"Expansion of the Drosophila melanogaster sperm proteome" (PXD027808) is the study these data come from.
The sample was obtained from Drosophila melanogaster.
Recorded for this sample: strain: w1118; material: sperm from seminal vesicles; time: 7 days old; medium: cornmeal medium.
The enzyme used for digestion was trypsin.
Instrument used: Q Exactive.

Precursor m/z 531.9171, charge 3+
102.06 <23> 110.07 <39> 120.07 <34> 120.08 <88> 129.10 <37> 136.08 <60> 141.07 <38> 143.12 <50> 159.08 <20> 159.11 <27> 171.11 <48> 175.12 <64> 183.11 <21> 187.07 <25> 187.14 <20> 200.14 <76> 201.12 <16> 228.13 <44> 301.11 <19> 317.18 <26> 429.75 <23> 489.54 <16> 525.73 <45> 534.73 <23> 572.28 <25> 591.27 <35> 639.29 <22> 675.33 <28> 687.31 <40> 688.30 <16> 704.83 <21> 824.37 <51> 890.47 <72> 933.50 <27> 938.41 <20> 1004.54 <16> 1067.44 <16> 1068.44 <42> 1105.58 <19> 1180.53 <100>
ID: ADNLIENHDYSFR
P(correct): 99%
Not ruled out: none close
Modified residues: none; Elemental formula: C69H100N20O24; Monoisotopic mass: 1592.7219 Da; Precursor error: +4.7 ppm; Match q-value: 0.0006; Protein match: Bent, isoform F (bt, D1YSG0); Precursor neutral mass: 1592.729 Da
What each peak is: 102.06 = imm. E, 110.07 = imm. H, 120.08 = imm. F, 136.08 = imm. Y, 159.08 = a2, 175.12 = y1, 187.07 = b2, 200.14 = internal NL-CO, 228.13 = internal NL, 301.11 = b3, 525.73 = y8-NH3++, 572.28 = y4, 639.29 = b6-NH3, 687.31 = y5, 824.37 = y6, 938.41 = y7, 1067.44 = y8, 1180.53 = y9